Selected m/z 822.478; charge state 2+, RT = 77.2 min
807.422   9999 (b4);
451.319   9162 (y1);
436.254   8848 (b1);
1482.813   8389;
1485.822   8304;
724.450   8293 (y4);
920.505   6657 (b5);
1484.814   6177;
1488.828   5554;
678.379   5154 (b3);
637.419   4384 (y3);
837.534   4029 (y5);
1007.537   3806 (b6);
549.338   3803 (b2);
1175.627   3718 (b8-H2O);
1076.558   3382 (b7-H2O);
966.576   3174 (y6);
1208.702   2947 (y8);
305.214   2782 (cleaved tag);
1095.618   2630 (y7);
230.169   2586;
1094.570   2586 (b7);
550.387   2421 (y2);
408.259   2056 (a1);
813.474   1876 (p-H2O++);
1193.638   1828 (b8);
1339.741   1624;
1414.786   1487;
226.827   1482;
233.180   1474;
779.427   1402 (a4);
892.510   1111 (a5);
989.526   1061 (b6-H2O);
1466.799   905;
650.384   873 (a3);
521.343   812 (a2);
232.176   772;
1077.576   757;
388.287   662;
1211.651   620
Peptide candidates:
  (tmtpro)-MLEEISSVK(tmtpro) [99%]
Monoisotopic mass: 1642.9461 Da | Intensity explained: 71% | Bond coverage: 8 of 8 | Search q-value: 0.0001 | Measured neutral mass: 1642.941 Da | Order not shown by the fragments: none

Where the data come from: Peptides were generated by digestion with trypsin. The experiment used Orbitrap Fusion Lumos as its mass spectrometer.